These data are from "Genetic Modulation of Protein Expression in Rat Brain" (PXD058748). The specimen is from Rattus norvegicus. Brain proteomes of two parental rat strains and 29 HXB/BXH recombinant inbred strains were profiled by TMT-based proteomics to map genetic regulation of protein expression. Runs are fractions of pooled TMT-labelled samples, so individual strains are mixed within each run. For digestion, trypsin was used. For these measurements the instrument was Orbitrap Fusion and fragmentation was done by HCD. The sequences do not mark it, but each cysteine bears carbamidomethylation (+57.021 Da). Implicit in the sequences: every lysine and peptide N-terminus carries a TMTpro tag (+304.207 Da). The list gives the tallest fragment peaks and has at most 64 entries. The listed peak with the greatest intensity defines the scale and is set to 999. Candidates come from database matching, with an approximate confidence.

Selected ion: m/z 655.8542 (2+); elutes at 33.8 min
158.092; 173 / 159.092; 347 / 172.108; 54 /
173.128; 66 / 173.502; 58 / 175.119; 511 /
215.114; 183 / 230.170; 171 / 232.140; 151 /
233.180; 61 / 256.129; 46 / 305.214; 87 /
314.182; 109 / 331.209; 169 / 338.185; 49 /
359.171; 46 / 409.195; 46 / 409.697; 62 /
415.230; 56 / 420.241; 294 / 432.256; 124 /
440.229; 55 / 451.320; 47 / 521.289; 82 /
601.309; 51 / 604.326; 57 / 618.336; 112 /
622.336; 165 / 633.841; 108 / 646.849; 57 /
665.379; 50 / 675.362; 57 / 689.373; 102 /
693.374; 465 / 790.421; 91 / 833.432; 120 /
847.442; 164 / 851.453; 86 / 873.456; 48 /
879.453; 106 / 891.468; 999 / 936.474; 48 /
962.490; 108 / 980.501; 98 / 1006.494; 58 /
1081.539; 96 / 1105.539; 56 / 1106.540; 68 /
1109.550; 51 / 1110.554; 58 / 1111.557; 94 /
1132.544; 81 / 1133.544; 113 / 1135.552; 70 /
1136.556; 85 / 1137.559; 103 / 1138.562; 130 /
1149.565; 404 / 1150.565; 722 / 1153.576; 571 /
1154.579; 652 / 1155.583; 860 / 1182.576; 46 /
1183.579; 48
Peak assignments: 158.09 is y1-NH3 | 159.09 is imm(W) | 175.12 is y1 | 215.11 is y2-NH3 | 232.14 is y2 | 305.21 is cleaved tag | 314.18 is y3-NH3 | 331.21 is y3 | 359.17 is internal TAW | 415.23 is y4-NH3 | 420.24 is b1 | 432.26 is y4 | 521.29 is b2 | 601.31 is y5-NH3 | 604.33 is b3-H2O | 618.34 is y5 | 622.34 is b3 | 646.85 is p-H2O²⁺ | 665.38 is a4 | 675.36 is b4-H2O | 689.37 is y6 | 693.37 is b4 | 790.42 is y7 | 851.45 is a5 | 873.46 is y8-H2O | 879.45 is b5 | 891.47 is y8 | 962.49 is b6-H2O | 980.50 is b6
Potential peptides:
1. DTTAWTVGR, 0.99
Mods: only the fixed ones; Calculated mass: 1309.6951 Da; Precursor mass error: -1.0 ppm; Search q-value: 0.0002; Protein's organism: Rattus norvegicus; Precursor neutral mass: 1309.694 Da; Residues the ladder does not order: none